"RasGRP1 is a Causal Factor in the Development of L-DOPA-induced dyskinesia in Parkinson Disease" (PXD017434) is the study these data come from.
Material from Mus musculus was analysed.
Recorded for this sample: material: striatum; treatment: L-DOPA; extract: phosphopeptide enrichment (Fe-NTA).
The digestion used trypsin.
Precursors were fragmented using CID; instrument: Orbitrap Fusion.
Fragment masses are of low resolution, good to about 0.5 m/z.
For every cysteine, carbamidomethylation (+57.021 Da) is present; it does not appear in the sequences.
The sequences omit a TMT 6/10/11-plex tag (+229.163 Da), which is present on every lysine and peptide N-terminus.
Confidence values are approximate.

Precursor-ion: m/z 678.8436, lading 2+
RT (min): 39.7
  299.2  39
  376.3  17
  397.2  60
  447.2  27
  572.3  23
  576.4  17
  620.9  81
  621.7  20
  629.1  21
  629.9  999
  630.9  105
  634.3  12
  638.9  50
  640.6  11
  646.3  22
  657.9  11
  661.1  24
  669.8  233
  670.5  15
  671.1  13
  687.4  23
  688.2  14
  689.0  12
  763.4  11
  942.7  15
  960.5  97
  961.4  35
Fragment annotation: 629.9 = prec-H3PO4^2, 669.8 = prec-H2O^2, 960.5 = y7, 397.2 = b1, 961.4 = y7 13C, 447.2 = y2, 687.4 = y4-H2O, 376.3 = y1, 576.4 = y3, 634.3 = b4-H2O, 763.4 = b5-H2O
Top candidate: S[Phospho]PGTEEAK
Posterior probability: 99%
Modified residues: phosphorylation on S1; Molecular formula: C49[13C]8H96N11[15N]2O22P; Theoretical neutral mass: 1355.6740 Da; Precursor mass error: -1.0 ppm; Explained intensity: 76%; Bond coverage: 4 of 7; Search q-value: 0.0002; Residues whose order the peaks leave open: P2-E5